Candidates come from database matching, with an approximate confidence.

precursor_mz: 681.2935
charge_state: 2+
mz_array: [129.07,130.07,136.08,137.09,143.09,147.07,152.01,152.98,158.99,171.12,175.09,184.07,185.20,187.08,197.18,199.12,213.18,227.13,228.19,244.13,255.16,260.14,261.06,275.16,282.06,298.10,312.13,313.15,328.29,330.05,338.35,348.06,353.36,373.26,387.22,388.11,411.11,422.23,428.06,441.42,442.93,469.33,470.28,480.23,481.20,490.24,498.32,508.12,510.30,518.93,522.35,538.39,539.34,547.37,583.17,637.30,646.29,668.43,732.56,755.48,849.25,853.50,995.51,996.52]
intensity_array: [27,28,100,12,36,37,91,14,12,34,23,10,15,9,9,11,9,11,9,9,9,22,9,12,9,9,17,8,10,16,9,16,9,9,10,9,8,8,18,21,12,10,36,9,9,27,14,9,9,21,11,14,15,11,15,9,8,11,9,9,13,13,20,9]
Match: VAGGS(ph)GSES(ph)PLLK [highly likely, 95%]
Explained intensity: 28%; From protein: Phosphatidylserine synthase 2 (Ptdss2, Q9Z1X2); Position in protein: 8-20; Protein's organism: Mus musculus; Neutral mass: 1360.572 Da; Order not shown by the fragments: V1-A2, G3-G6, S7-E8
Assignments:
147.07,y1
260.14,y2
373.26,y3
470.28,y4
637.30,y5
853.50,y7
171.12,b2
129.07,y1-H2O
130.07,y1-NH3
539.34,y5-H3PO4
668.43,y6-H3PO4
755.48,y7-H3PO4
411.11,b6-H3PO4
143.09,a2

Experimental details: Organism(s): Mus musculus. Spectrometer: Orbitrap Fusion Lumos. MS2 resolution: low (0.5 m/z tolerance).